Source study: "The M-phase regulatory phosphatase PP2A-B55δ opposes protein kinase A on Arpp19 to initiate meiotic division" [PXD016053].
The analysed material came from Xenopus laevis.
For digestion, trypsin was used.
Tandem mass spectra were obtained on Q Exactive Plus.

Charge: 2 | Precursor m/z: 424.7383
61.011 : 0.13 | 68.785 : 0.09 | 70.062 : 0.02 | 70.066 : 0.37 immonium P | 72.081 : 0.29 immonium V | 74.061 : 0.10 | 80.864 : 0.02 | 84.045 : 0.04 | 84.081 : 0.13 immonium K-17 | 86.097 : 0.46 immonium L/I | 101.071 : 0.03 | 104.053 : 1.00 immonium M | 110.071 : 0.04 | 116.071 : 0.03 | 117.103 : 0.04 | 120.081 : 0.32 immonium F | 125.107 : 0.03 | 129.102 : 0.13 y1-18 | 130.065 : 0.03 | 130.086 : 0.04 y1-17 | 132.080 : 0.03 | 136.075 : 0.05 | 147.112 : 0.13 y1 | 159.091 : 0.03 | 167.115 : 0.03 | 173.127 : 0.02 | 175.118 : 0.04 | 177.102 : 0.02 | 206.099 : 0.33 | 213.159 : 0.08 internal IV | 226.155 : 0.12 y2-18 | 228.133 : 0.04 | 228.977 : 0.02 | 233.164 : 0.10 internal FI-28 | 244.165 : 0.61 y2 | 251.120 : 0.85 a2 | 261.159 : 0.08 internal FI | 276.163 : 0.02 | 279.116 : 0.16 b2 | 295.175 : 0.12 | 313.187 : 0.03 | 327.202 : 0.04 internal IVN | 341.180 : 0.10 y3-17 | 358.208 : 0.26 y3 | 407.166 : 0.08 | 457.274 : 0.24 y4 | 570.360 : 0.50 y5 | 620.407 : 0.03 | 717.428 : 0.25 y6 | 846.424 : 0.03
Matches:
- MFIVNPK, probability 50%
- MFLVNPK, probability 50%